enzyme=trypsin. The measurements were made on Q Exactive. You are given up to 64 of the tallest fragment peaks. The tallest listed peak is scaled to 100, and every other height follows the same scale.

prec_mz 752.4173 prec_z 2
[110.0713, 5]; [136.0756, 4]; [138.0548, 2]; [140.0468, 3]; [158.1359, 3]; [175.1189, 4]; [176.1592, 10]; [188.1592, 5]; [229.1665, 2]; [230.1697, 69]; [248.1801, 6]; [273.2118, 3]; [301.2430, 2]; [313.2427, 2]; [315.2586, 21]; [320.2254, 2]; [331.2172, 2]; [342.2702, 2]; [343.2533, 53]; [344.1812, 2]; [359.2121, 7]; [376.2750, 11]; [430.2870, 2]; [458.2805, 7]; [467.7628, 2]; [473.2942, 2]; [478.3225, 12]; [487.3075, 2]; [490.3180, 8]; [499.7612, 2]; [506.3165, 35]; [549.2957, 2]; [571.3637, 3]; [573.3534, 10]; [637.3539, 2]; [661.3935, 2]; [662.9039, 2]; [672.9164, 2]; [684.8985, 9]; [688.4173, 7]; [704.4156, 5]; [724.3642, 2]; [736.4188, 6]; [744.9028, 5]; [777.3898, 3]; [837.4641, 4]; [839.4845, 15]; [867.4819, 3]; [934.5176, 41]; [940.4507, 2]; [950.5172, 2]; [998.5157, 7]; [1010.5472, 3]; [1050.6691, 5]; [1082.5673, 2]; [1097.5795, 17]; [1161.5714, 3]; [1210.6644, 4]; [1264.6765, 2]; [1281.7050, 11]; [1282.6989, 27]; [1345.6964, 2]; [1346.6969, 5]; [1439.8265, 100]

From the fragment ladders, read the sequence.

The precursor's neutral mass is 1502.820 Da, given m/z 752.4173 and charge 2+.

y ions read from the C-terminal end; the starting point is water plus a proton (19.018):
y1 376.2750: +357.2572 = K(+229.16)
y2 490.3180: +114.0430 = N
y3 637.3539: +147.0359 = M(+15.99)
y(n) 998.5157: +361.1618 = a stretch of undetermined residues
y(n) 1161.5714: +163.0557 = Y
From the final y ion to the whole peptide (MH+): 342.26 = L/I with the terminal +229.16

b-ion ladder, read starting at the N-terminus, from a single proton (1.007):
b1 343.2533: +342.2460 = L/I with the terminal +229.16
b2 506.3165: +163.0632 = Y
b4 704.4156: +198.0991 = possibly P + T (order not shown)
b5 867.4819: +163.0663 = Y
Step from the last b ion to MH+ less water: 618.33 = a stretch of undetermined residues

From these steps alone: (+229.16)-LY[gap 198.0991]YM(+15.99)NK(+229.16). Read L as L or I.

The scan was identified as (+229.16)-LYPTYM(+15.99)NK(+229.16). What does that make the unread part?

The gap of 198.0991 is PT, calculated 198.100.
Its calculated mass is 1502.821 Da, and the precursor gives 1502.820.

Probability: 0.99
Peak labels: 136.0756 = imm(Y) | 230.1697 = cleaved tag | 315.2586 = a1 | 343.2533 = b1 | 376.2750 = y1 | 467.7628 = y6-CH4SO^2 | 473.2942 = y2-NH3 | 478.3225 = a2 | 490.3180 = y2 | 499.7612 = y6^2 | 506.3165 = b2 | 573.3534 = y3-CH4SO | 637.3539 = y3 | 704.4156 = b4 | 736.4188 = y4-CH4SO | 837.4641 = y5-CH4SO | 839.4845 = a5 | 867.4819 = b5 | 934.5176 = y6-CH4SO | 950.5172 = b6-CH4SO | 998.5157 = y6 | 1097.5795 = y7-CH4SO | 1161.5714 = y7